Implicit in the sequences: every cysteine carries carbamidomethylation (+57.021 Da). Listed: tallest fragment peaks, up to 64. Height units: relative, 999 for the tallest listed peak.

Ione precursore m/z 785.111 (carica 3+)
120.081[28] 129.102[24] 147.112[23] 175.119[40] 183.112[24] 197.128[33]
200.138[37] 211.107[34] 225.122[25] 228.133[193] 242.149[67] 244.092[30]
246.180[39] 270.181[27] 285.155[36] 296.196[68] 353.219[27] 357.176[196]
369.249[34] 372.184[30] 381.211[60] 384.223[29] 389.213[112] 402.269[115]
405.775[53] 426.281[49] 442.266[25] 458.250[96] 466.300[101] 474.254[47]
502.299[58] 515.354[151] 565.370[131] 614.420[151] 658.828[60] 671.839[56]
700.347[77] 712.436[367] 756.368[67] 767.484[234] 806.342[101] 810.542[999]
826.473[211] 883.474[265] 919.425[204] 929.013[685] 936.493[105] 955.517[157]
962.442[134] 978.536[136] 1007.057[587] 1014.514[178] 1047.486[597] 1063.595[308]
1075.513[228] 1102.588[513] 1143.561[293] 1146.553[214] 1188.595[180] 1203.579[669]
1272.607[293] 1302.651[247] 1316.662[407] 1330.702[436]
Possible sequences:
1) LNLGVGAYRDENLQPVVLGVVK 0.99
Chemical formula: C106H177N29O31; Backbone bonds with an ion: 10 of 21; Neutral mass: 2352.311 Da
Labelled peaks: 129.102 y1-H2O | 147.112 y1 | 200.138 a2 | 211.107 b2-NH3 | 228.133 b2 | 246.180 y2 | 270.181 int(LGV) | 285.155 int(NLG) | 296.196 int(PVV) | 357.176 int(ENL) | 369.249 int(VVLG) | 381.211 b4-NH3 | 384.223 int(NLGV) | 402.269 y4 | 405.775 y8++ | 466.300 int(PVVLG) | 515.354 y5 | 565.370 int(PVVLGV) | 614.420 y6 | 810.542 y8 | 929.013 y17++ | 1007.057 y19++ | 1063.595 y20++ | 1188.595 b11
Probably mixed in: IAIEEMGGPTIPWR, 2+, precursor 785.41. Ions: 175.119 y1 | 458.250 y3 | 883.474 y8 | 1014.514 y9 | 1143.561 y10 | 1272.607 y11

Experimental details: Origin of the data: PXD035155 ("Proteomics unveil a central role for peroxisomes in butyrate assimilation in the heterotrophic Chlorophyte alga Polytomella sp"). Sample from Polytomella sp. SAG 198.80. Sample details: strain: SAG 198.80; material: cells; medium: HBP medium with butyrate (1 gC/L); time: exponential growth phase. Enzymatic digestion was performed using trypsin. Acquired on Q Exactive HF.